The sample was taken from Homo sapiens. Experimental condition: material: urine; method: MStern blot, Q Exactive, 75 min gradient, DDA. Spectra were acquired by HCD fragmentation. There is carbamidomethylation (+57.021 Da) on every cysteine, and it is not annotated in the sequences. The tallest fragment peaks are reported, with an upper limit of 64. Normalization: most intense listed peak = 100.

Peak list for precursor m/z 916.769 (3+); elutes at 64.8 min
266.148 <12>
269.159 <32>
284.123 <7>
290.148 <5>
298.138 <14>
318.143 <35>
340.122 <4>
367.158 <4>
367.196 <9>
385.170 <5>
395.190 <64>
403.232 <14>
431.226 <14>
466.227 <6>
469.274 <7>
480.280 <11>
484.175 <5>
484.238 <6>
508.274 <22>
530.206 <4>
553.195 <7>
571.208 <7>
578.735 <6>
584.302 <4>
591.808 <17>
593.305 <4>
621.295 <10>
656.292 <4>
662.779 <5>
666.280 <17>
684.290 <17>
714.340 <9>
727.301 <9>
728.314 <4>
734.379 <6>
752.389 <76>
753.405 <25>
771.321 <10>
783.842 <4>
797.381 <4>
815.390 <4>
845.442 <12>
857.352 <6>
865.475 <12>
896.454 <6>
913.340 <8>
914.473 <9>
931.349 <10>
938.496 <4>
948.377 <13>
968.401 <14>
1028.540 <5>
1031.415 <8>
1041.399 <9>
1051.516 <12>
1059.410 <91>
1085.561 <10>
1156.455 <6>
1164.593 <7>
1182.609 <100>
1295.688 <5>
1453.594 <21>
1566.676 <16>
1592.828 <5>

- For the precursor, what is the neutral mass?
  M = (m/z − 1.00728) × 3 = 2747.285 Da.

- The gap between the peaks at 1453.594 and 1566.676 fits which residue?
  They sit 113.082 apart, and that matches leucine or isoleucine (L/I) (residue mass 113.084).

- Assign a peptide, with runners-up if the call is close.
  SDHGSSISCQPPAEIPGYLPADTVHL
Confidence: almost certain, 99%

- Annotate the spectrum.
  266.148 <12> internal PPA
269.159 <32> y(2)+
284.123 <7> internal PAD
290.148 <5> unassigned
298.138 <14> internal PAE
318.143 <35> internal PGY
340.122 <4> b(3)+
367.158 <4> unassigned
367.196 <9> unassigned
385.170 <5> internal PADT
395.190 <64> internal PPAE
403.232 <14> unassigned
431.226 <14> internal IPGY
466.227 <6> unassigned
469.274 <7> y(4)+
480.280 <11> unassigned
484.175 <5> b(5)+
484.238 <6> internal PADTV
508.274 <22> internal PPAEI
530.206 <4> b(10)++
553.195 <7> b(6)-H2O+
571.208 <7> b(6)+
578.735 <6> b(11)++
584.302 <4> y(5)+
591.808 <17> y(11)++
593.305 <4> unassigned
621.295 <10> internal PADTVH
656.292 <4> a(7)+
662.779 <5> b(13)++
666.280 <17> b(7)-H2O+
684.290 <17> b(7)+
714.340 <9> unassigned
727.301 <9> b(14)++
728.314 <4> unassigned
734.379 <6> y(7)-H2O+
752.389 <76> y(7)+
753.405 <25> unassigned
771.321 <10> b(8)+
783.842 <4> b(15)++
797.381 <4> unassigned
815.390 <4> unassigned
845.442 <12> y(16)++
857.352 <6> unassigned
865.475 <12> y(8)+
896.454 <6> unassigned
913.340 <8> b(9)-H2O+
914.473 <9> unassigned
931.349 <10> b(9)+
938.496 <4> unassigned
948.377 <13> unassigned
968.401 <14> unassigned
1028.540 <5> y(9)+
1031.415 <8> a(10)+
1041.399 <9> b(10)-H2O+
1051.516 <12> unassigned
1059.410 <91> b(10)+
1085.561 <10> y(10)+
1156.455 <6> b(11)+
1164.593 <7> y(11)-H2O+
1182.609 <100> y(11)+
1295.688 <5> y(12)+
1453.594 <21> b(14)+
1566.676 <16> b(15)+
1592.828 <5> y(15)+

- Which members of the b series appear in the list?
  b3, b5, b6, b7, b8, b9, b10, b11, b13, b14 and b15.